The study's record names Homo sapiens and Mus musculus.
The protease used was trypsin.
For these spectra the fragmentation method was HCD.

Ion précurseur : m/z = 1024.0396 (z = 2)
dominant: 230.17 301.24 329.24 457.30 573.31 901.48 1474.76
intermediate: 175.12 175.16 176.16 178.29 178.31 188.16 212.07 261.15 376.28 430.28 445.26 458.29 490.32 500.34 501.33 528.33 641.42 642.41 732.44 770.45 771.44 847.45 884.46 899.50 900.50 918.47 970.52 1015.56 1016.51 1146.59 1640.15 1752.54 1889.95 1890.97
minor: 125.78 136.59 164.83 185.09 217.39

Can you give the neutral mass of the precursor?
First m/z − 1.00728, then × 2: 2046.065 Da.

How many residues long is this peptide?
Peptide length = 16 residues.

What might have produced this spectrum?
1. [+229.1629]-VEDPTFLN[+0.9840]QLQSGVNR (prob. 0.99)

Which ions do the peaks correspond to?
175.12 (y1), 230.17 (cleaved tag), 301.24 (a1), 329.24 (b1), 430.28 (a2), 573.31 (b3), 884.46 (y8-NH3), 901.48 (y8), 918.47 (b6), 1016.51 (y9), 1146.59 (b8), 1474.76 (y13)

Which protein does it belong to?
Cytoplasmic dynein 1 heavy chain 1 (DYNC1H1, Q14204, Homo sapiens), residues 236 to 251 (shared; other genes: 1).

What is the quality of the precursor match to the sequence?
Calculated m/z 1024.0365 implies an error of +3.0 ppm.

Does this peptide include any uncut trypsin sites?
Missed cleavages: none.

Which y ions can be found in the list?
y1, y8, y9 and y13.